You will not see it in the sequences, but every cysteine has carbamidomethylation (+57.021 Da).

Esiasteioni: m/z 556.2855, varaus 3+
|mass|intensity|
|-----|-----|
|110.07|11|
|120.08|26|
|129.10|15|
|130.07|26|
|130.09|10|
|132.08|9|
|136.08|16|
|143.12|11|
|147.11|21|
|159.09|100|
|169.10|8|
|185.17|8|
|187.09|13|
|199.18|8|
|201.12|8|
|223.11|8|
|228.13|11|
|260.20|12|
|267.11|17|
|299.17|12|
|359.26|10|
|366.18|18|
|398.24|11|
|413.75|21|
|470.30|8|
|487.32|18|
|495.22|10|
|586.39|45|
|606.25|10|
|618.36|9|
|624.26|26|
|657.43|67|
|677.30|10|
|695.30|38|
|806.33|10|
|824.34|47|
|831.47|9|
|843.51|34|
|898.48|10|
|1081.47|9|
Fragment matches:
| m/z | ion |
|---|---|
| 147.11 | y1 +K |
| 260.20 | y2 +L |
| 359.26 | y3 +V |
| 487.32 | y4 +Q |
| 586.39 | y5 +V |
| 657.43 | y6 +A |
| 843.51 | y7 +W |
| 267.11 | b2 +EH |
| 366.18 | b3 +V |
| 495.22 | b4 +E |
| 624.26 | b5 +E |
| 695.30 | b6 +A |
| 824.34 | b7 +E |
| 1081.47 | b9 +WA |
| 129.10 | y1-18 |
| 130.09 | y1-17 |
| 470.30 | y4-17 |
| 413.75 | y7-17^2 |
| 606.25 | b5-18 |
| 677.30 | b6-18 |
| 806.33 | b7-18 |
| 228.13 | int. VQ |
| 299.17 | int. AVQ |
| 398.24 | int. AVQV |
| 110.07 | H immonium |
| 159.09 | W immonium |
Candidate peptides:
  EHVEEAEWAVQVLK	almost certain, 99%
Mods: none
Formula: C75H115N19O24
Share of listed intensity explained: 78%
Cleavages seen: 12 of 13
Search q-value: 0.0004
Neutral mass: 1665.835 Da
Cleavage: one end was not made by the enzyme
Stretches of unproven order: E1-H2

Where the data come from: The material is from Scophthalmus maximus. The sample: material: liver lipid droplets; time: 48 hours post-injection; treatment: PBS injection (control). Protein digestion was performed with trypsin. Instrument = Q Exactive HF; fragmentation = HCD.